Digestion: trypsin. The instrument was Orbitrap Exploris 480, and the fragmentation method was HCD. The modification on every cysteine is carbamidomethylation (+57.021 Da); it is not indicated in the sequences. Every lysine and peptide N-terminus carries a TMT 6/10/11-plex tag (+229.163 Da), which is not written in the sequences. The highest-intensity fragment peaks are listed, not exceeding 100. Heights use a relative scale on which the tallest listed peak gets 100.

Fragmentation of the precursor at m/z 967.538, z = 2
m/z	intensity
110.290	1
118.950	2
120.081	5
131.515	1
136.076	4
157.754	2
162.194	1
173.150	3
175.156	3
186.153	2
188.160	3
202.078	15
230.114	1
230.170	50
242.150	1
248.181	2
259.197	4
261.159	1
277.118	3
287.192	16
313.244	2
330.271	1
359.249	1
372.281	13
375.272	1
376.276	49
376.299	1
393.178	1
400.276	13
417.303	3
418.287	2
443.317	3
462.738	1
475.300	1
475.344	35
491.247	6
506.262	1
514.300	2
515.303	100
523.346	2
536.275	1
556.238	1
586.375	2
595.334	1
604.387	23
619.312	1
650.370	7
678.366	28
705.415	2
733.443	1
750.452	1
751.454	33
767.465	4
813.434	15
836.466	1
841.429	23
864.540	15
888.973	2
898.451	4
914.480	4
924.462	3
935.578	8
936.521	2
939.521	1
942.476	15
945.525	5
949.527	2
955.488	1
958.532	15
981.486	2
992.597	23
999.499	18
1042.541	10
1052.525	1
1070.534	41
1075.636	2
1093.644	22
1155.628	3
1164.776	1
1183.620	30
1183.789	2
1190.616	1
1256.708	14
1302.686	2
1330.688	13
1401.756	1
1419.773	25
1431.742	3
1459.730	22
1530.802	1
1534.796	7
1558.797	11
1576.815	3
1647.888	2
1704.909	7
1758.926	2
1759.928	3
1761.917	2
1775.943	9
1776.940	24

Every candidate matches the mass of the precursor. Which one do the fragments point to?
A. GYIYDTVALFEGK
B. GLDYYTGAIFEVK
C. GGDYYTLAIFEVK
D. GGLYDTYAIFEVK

B

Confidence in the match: very strong
Identified fragments: imm(F) at 120.081, imm(Y) at 136.076, int. TGA at 230.114, cleaved tag at 230.170, int. GAI at 242.150, a(1) at 259.197, int. IF at 261.159, int. FE at 277.118, b(1) at 287.192, y(1)-17 at 359.249, a(2) at 372.281, y(1) at 376.276, int. YTGA at 393.178, b(2) at 400.276, y(2) at 475.344, b(3) at 515.303, y(3)-18 at 586.375, y(3) at 604.387, a(4) at 650.370, b(4) at 678.366, y(4)-18 at 733.443, y(4) at 751.454, a(5) at 813.434, b(5) at 841.429, y(5) at 864.540, a(6) at 914.480, b(6)-18 at 924.462, y(6) at 935.578, b(6) at 942.476, p-18(2+) at 958.532, b(7)-18 at 981.486, y(7) at 992.597, b(7) at 999.499, a(8) at 1042.541, b(8)-18 at 1052.525, b(8) at 1070.534, y(8)-18 at 1075.636, y(8) at 1093.644, a(9) at 1155.628, b(9) at 1183.620, y(9) at 1256.708, a(10) at 1302.686, b(10) at 1330.688, y(10)-18 at 1401.756, y(10) at 1419.773, a(11) at 1431.742, b(11) at 1459.730, a(12) at 1530.802, y(11) at 1534.796, b(12) at 1558.797, y(12) at 1647.888